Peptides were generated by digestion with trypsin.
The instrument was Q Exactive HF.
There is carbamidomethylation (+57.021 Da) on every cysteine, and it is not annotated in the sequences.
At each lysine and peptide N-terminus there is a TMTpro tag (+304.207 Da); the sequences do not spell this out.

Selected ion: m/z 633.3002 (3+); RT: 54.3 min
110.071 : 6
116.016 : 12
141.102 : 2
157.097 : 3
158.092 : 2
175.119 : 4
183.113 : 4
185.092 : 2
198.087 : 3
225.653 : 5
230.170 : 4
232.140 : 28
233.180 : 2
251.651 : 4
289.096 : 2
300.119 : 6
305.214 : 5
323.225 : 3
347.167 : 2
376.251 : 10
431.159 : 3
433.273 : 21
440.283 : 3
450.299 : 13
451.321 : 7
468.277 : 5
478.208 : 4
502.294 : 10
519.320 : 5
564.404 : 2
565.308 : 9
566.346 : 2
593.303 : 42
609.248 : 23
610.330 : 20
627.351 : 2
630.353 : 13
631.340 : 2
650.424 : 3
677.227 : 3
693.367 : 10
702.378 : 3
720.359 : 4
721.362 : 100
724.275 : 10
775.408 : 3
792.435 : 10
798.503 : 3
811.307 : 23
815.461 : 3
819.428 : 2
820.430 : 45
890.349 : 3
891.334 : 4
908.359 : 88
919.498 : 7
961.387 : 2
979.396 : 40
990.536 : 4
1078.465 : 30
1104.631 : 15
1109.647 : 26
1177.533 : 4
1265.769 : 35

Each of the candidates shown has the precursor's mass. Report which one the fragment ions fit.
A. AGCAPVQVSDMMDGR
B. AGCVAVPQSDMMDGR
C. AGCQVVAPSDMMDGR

Final answer: C, AGCQVVAPSDMMDGR. Matched b and y fragment ions: 10 for A, 10 for B and 18 for C.

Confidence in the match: 0.99
Fragment ions:
ion	m/z
internal-PS-CO	157.097
y1-NH3	158.092
y1	175.119
internal-PS	185.092
y2	232.140
internal-CQ	289.096
internal-PSD	300.119
intact tag	305.214
y3	347.167
b1	376.251
internal-PSDM	431.159
b2	433.273
y4	478.208
a3	565.308
b3	593.303
y5	609.248
internal-PSDMMD	677.227
a4	693.367
b4	721.362
y6	724.275
a5	792.435
y7	811.307
b5	820.430
y8-H2O	890.349
y8-NH3	891.334
y8	908.359
b6	919.498
y9-H2O	961.387
y9	979.396
b7	990.536
y10	1078.465
y11	1177.533